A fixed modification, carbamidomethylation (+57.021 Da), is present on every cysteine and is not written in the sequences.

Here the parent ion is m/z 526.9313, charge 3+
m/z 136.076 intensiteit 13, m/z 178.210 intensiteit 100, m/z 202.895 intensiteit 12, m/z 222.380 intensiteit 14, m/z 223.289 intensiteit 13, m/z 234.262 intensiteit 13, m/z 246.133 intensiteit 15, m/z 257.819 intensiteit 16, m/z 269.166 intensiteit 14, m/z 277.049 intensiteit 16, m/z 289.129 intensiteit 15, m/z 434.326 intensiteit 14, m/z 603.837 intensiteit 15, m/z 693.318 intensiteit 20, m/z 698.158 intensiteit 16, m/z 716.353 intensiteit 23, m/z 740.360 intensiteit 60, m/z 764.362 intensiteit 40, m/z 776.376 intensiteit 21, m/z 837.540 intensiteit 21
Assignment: VGSK[GG]TEVAECKEK, fairly high
Mods: a diglycine remnant of ubiquitin on K4
Calculated mass: 1577.7719 Da
Mass error: +0.1 ppm
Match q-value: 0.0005
From protein: General transcription factor 3C polypeptide 4 (GTF3C4, Q9UKN8)
Residues: 120-132
Organism: Homo sapiens
Neutral mass: 1577.772 Da
Fragment assignments: y5 693.318 | b6 716.353 | y12^2+ 740.360 | y6 764.362

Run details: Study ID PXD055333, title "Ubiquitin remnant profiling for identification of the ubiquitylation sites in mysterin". The sample was sourced from Homo sapiens. Digestion protease: trypsin. The instrument in this experiment was Orbitrap Fusion Lumos; ions were fragmented by HCD.